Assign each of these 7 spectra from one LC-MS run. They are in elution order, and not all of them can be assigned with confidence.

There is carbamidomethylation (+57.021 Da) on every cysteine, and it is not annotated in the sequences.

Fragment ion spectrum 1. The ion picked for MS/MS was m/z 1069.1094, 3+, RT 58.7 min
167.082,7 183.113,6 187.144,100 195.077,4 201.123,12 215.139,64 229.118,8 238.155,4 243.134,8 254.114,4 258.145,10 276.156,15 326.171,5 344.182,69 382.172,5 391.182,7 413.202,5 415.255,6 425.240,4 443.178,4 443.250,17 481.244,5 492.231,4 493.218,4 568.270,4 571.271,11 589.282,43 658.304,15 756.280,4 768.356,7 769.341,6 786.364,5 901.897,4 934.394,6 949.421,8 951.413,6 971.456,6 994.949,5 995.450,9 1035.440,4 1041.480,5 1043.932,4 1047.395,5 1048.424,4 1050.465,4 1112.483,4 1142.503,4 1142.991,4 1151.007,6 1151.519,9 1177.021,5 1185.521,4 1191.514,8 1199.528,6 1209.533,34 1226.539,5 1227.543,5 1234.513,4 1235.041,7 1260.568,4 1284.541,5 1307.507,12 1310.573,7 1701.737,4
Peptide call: TLEVVS(ph)PSQS(ph)VTGSAGHTPYYQS(ph)PTDEK [30%]; else TLEVVS(ph)PSQSVTGS(ph)AGHTPYYQS(ph)PTDEK [25%]; else TLEVVS(ph)PSQSVT(ph)GSAGHTPYYQS(ph)PTDEK [15%]; else TLEVVS(ph)PSQSVTGSAGHT(ph)PYYQS(ph)PTDEK [10%]
Positional isomers that this scan does not fully resolve.
Peaks accounted for (first sequence):
167.082,7(?) 183.113,6(VT-H2O internal) 187.144,100(a_2) 195.077,4(?) 201.123,12(VT internal) 215.139,64(b_2) 229.118,8(EV internal) 238.155,4(?) 243.134,8(LE internal) 254.114,4(?) 258.145,10(y_2-H2O) 276.156,15(y_2) 326.171,5(b_3-H2O) 344.182,69(b_3) 382.172,5(?) 391.182,7(y_3) 413.202,5(?) 415.255,6(a_4) 425.240,4(b_4-H2O) 443.178,4(PTDE internal) 443.250,17(b_4) 481.244,5(?) 492.231,4(y_4) 493.218,4(?) 568.270,4(?) 571.271,11(y_5-H2O) 589.282,43(y_5) 658.304,15(y_6-H3PO4) 756.280,4(y_6) 768.356,7(?) 769.341,6(?) 786.364,5(y_7-H3PO4) 901.897,4(?) 934.394,6(?) 949.421,8(y_8-H3PO4) 951.413,6(?) 971.456,6(?) 994.949,5(?) 995.450,9(?) 1035.440,4(?) 1041.480,5(?) 1043.932,4(y_19-H3PO4^2) 1047.395,5(y_8) 1048.424,4(?) 1050.465,4(?) 1112.483,4(y_9-H3PO4) 1142.503,4(?) 1142.991,4(?) 1151.007,6(?) 1151.519,9(?) 1177.021,5(?) 1185.521,4(?) 1191.514,8(?) 1199.528,6(?) 1209.533,34(y_10-H3PO4) 1226.539,5(?) 1227.543,5(?) 1234.513,4(?) 1235.041,7(?) 1260.568,4(?) 1284.541,5(?) 1307.507,12(y_10) 1310.573,7(?) 1701.737,4(?)

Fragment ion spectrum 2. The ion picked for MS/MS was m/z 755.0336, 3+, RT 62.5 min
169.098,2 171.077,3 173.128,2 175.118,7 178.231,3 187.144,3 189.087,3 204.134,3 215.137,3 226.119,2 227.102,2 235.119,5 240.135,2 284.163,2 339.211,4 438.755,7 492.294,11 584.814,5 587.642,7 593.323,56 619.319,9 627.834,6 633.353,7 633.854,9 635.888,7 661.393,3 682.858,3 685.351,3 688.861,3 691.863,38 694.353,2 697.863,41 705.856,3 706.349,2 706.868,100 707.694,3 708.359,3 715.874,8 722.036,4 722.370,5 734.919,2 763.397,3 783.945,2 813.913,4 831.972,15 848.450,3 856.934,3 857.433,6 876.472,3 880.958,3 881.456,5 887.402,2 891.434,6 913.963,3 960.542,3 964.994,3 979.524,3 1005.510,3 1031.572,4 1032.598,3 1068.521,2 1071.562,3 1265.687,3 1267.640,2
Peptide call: SSSPSRFSGDSPIHGSASTLER via the M+1 peak [45%]
Peaks accounted for:
169.098,2(?) 171.077,3(?) 173.128,2(?) 175.118,7(y_1) 178.231,3(?) 187.144,3(?) 189.087,3(?) 204.134,3(?) 215.137,3(?) 226.119,2(?) 227.102,2(?) 235.119,5(?) 240.135,2(?) 284.163,2(?) 339.211,4(?) 438.755,7(?) 492.294,11(?) 584.814,5(?) 587.642,7(?) 593.323,56(?) 619.319,9(y_12-NH3^2) 627.834,6(y_12^2) 633.353,7(?) 633.854,9(?) 635.888,7(?) 661.393,3(?) 682.858,3(?) 685.351,3(y_13^2) 688.861,3(?) 691.863,38(?) 694.353,2(?) 697.863,41(?) 705.856,3(?) 706.349,2(?) 706.868,100(?) 707.694,3(?) 708.359,3(?) 715.874,8(?) 722.036,4(?) 722.370,5(?) 734.919,2(?) 763.397,3(y_7) 783.945,2(?) 813.913,4(?) 831.972,15(?) 848.450,3(?) 856.934,3(?) 857.433,6(?) 876.472,3(?) 880.958,3(?) 881.456,5(?) 887.402,2(?) 891.434,6(?) 913.963,3(?) 960.542,3(?) 964.994,3(?) 979.524,3(?) 1005.510,3(?) 1031.572,4(?) 1032.598,3(?) 1068.521,2(?) 1071.562,3(?) 1265.687,3(?) 1267.640,2(?)

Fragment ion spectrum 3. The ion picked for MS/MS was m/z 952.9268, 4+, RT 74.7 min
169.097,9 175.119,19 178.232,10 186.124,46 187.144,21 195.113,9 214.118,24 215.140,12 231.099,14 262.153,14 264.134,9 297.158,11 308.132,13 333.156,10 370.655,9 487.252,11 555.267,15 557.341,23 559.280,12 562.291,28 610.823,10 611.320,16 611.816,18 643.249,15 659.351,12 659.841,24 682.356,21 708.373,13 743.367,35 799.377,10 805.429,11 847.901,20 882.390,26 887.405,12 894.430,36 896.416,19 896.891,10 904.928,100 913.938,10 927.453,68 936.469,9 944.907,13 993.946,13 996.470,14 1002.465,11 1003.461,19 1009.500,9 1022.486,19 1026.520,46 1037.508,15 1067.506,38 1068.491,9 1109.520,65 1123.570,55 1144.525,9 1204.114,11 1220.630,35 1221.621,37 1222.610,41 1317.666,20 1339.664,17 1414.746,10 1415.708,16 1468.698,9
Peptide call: TLGSQSFNTSDSTMLT(ph)PPSS(ph)PPPPPPPNEEPATLR via the M+1 peak [10%]; else TLGSQS(ph)FNTSDSTMLTPPSS(ph)PPPPPPPNEEPATLR via the M+1 peak [10%]; else TLGSQS(ph)FNTSDSTMLT(ph)PPSSPPPPPPPNEEPATLR via the M+1 peak [5%]; else TLGSQSFNTS(ph)DSTMLTPPSS(ph)PPPPPPPNEEPATLR via the M+1 peak [5%]
Positional isomers that this scan does not fully resolve.
Peaks accounted for (first sequence):
169.097,9(?) 175.119,19(y_1) 178.232,10(?) 186.124,46(y_3-H2O^2) 187.144,21(a_2) 195.113,9(?) 214.118,24(?) 215.140,12(b_2) 231.099,14(?) 262.153,14(?) 264.134,9(?) 297.158,11(?) 308.132,13(?) 333.156,10(?) 370.655,9(?) 487.252,11(b_5) 555.267,15(?) 557.341,23(y_5) 559.280,12(?) 562.291,28(y_10^2) 610.823,10(y_11^2) 611.320,16(y_11^2 isotope) 611.816,18(y_11^2 2nd isotope) 643.249,15(PPSS(ph)PP internal) 659.351,12(y_12^2) 659.841,24(?) 682.356,21(?) 708.373,13(?) 743.367,35(?) 799.377,10(?) 805.429,11(?) 847.901,20(?) 882.390,26(?) 887.405,12(?) 894.430,36(?) 896.416,19(?) 896.891,10(?) 904.928,100(?) 913.938,10(?) 927.453,68(?) 936.469,9(?) 944.907,13(?) 993.946,13(?) 996.470,14(?) 1002.465,11(?) 1003.461,19(?) 1009.500,9(y_9-NH3) 1022.486,19(?) 1026.520,46(y_9) 1037.508,15(?) 1067.506,38(?) 1068.491,9(?) 1109.520,65(?) 1123.570,55(y_10) 1144.525,9(?) 1204.114,11(?) 1220.630,35(y_11) 1221.621,37(?) 1222.610,41(?) 1317.666,20(y_12) 1339.664,17(?) 1414.746,10(y_13) 1415.708,16(?) 1468.698,9(?)

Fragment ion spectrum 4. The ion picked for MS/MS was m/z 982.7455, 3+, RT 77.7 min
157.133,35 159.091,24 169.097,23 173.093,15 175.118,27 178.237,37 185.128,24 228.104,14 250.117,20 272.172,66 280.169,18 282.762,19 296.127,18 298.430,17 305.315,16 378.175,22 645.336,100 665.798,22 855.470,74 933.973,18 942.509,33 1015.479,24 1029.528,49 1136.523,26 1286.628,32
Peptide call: ALAT(ph)PSTPPNS(ph)PAQS(ph)PCSSPLPFEPR [25%]; else ALATPST(ph)PPNS(ph)PAQS(ph)PCSSPLPFEPR [15%]; else ALAT(ph)PST(ph)PPNSPAQS(ph)PCSSPLPFEPR [15%]; else ALAT(ph)PST(ph)PPNS(ph)PAQSPCSSPLPFEPR [10%]
Positional isomers that this scan does not fully resolve.
Peaks accounted for (first sequence):
157.133,35(a_2) 159.091,24(?) 169.097,23(PA internal) 173.093,15(?) 175.118,27(y_1) 178.237,37(?) 185.128,24(b_2) 228.104,14(?) 250.117,20(?) 272.172,66(y_2) 280.169,18(?) 282.762,19(?) 296.127,18(?) 298.430,17(?) 305.315,16(?) 378.175,22(?) 645.336,100(y_5) 665.798,22(?) 855.470,74(y_7) 933.973,18(?) 942.509,33(y_8) 1015.479,24(?) 1029.528,49(y_9) 1136.523,26(?) 1286.628,32(y_11)

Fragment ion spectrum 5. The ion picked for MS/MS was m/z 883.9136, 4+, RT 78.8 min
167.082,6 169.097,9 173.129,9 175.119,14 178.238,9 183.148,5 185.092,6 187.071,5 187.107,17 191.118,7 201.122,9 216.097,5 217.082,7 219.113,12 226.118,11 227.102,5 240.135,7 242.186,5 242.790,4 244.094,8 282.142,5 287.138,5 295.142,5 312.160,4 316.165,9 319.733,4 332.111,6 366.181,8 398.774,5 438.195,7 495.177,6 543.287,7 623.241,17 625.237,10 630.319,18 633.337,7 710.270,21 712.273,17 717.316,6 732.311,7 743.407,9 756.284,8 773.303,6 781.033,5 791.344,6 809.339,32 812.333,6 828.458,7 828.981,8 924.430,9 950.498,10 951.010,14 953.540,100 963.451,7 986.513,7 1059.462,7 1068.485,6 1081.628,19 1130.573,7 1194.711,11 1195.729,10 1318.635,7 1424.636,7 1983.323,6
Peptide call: ISENYSDKS(ph)DVENADESSSSILKPLISPAAER via the M+1 peak [30%]; else ISENYS(ph)DKSDVENADESSSSILKPLISPAAER via the M+1 peak [20%]; else ISENYSDKS(ph)DVEN(deam)ADESSSSILKPLISPAAER [15%]; else ISENY(ph)SDKSDVENADESSSSILKPLISPAAER via the M+1 peak [10%]
Peaks accounted for (first sequence):
167.082,6(SP-H2O internal) 169.097,9(PA internal) 173.129,9(a_2) 175.119,14(y_1) 178.238,9(?) 183.148,5(?) 185.092,6(SP internal) 187.071,5(AD internal) 187.107,17(?) 191.118,7(?) 201.122,9(b_2) 216.097,5(EN-CO internal) 217.082,7(SE internal) 219.113,12(?) 226.118,11(?) 227.102,5(?) 240.135,7(PAA internal) 242.186,5(LK internal) 242.790,4(?) 244.094,8(EN internal) 282.142,5(?) 287.138,5(y_2-NH3) 295.142,5(?) 312.160,4(b_3-H2O) 316.165,9(?) 319.733,4(?) 332.111,6(?) 366.181,8(?) 398.774,5(?) 438.195,7(?) 495.177,6(?) 543.287,7(y_5) 623.241,17(?) 625.237,10(?) 630.319,18(y_6) 633.337,7(?) 710.270,21(?) 712.273,17(?) 717.316,6(?) 732.311,7(b_13-H3PO4^2) 743.407,9(y_7) 756.284,8(?) 773.303,6(?) 781.033,5(?) 791.344,6(?) 809.339,32(b_7) 812.333,6(?) 828.458,7(y_16^2) 828.981,8(?) 924.430,9(?) 950.498,10(y_18^2) 951.010,14(?) 953.540,100(y_9) 963.451,7(?) 986.513,7(?) 1059.462,7(?) 1068.485,6(?) 1081.628,19(y_10) 1130.573,7(?) 1194.711,11(y_11) 1195.729,10(?) 1318.635,7(?) 1424.636,7(?) 1983.323,6(?)

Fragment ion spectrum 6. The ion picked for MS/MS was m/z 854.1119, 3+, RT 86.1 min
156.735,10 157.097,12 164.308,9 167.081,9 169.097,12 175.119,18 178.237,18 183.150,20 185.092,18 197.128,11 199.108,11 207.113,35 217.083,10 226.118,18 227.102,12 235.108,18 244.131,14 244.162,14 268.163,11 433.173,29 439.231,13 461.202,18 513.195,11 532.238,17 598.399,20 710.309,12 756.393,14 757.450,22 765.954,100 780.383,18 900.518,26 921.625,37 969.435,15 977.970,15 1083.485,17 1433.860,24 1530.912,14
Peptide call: SFDT(ph)VIGAGTPPGQTEPLLVVRPK via the M+1 peak [45%]; else SFDTVIGAGT(ph)PPGQTEPLLVVRPK via the M+1 peak [40%]
Positional isomers that this scan does not fully resolve.
Peaks accounted for (first sequence):
156.735,10(?) 157.097,12(?) 164.308,9(?) 167.081,9(?) 169.097,12(?) 175.119,18(?) 178.237,18(?) 183.150,20(?) 185.092,18(?) 197.128,11(?) 199.108,11(TP internal) 207.113,35(a_2) 217.083,10(?) 226.118,18(?) 227.102,12(EP internal) 235.108,18(b_2) 244.131,14(?) 244.162,14(y_2) 268.163,11(?) 433.173,29(b_4-H3PO4) 439.231,13(?) 461.202,18(?) 513.195,11(?) 532.238,17(b_5-H3PO4) 598.399,20(y_5) 710.309,12(?) 756.393,14(?) 757.450,22(y_14-NH3^2) 765.954,100(y_14^2) 780.383,18(?) 900.518,26(y_18-NH3^2) 921.625,37(y_8) 969.435,15(?) 977.970,15(?) 1083.485,17(?) 1433.860,24(y_13) 1530.912,14(y_14)

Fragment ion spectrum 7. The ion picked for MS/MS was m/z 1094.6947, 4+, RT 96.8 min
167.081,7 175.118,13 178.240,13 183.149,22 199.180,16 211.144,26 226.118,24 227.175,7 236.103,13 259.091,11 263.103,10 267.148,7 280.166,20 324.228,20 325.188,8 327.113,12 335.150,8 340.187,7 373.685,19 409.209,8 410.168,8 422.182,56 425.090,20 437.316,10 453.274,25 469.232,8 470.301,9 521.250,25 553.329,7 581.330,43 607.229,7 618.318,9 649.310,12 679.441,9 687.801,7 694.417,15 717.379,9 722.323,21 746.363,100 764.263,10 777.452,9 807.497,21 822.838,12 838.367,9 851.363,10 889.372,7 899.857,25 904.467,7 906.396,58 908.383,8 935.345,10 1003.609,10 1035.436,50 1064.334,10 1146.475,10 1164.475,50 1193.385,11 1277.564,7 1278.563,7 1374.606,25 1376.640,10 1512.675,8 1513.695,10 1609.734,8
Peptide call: LIPLLEQPVT(ph)EDDS(ph)EEEFFDAPCS(ph)PLEECPQVSCR [80%]
Peaks accounted for:
167.081,7(?) 175.118,13(y_1) 178.240,13(?) 183.149,22(IP-CO internal) 199.180,16(a_2) 211.144,26(IP internal) 226.118,24(QP internal) 227.175,7(b_2) 236.103,13(?) 259.091,11(EE internal) 263.103,10(FD internal) 267.148,7(?) 280.166,20(?) 324.228,20(b_3) 325.188,8(QPV internal) 327.113,12(?) 335.150,8(y_2) 340.187,7(PLE internal) 373.685,19(y_6^2) 409.209,8(?) 410.168,8(?) 422.182,56(y_3) 425.090,20(PCS(ph) internal) 437.316,10(b_4) 453.274,25(PLLE internal) 469.232,8(PLEE internal) 470.301,9(?) 521.250,25(y_4) 553.329,7(?) 581.330,43(PLLEQ internal) 607.229,7(?) 618.318,9(?) 649.310,12(y_5) 679.441,9(b_6) 687.801,7(?) 694.417,15(?) 717.379,9(?) 722.323,21(y_12-H3PO4^2) 746.363,100(y_6) 764.263,10(?) 777.452,9(?) 807.497,21(b_7) 822.838,12(?) 838.367,9(?) 851.363,10(?) 889.372,7(y_7-NH3) 899.857,25(y_14^2) 904.467,7(?) 906.396,58(y_7) 908.383,8(?) 935.345,10(?) 1003.609,10(b_9) 1035.436,50(y_8) 1064.334,10(?) 1146.475,10(y_9-H2O) 1164.475,50(y_9) 1193.385,11(?) 1277.564,7(y_10) 1278.563,7(y_10 isotope) 1374.606,25(y_11) 1376.640,10(?) 1512.675,8(?) 1513.695,10(?) 1609.734,8(?)

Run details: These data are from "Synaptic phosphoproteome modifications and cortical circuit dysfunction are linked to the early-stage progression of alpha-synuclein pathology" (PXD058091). Organism(s): Mus musculus. Conditions of this sample: strain: C57; material: sensorimotor cortex homogenate; treatment: monomeric alpha-synuclein (control); time: 3 months post-injection; extract: phosphopeptide enrichment (PolyMAC). Peptides were generated by digestion with trypsin. Mass spectrometer: Orbitrap Fusion Lumos. Fragmentation method: HCD.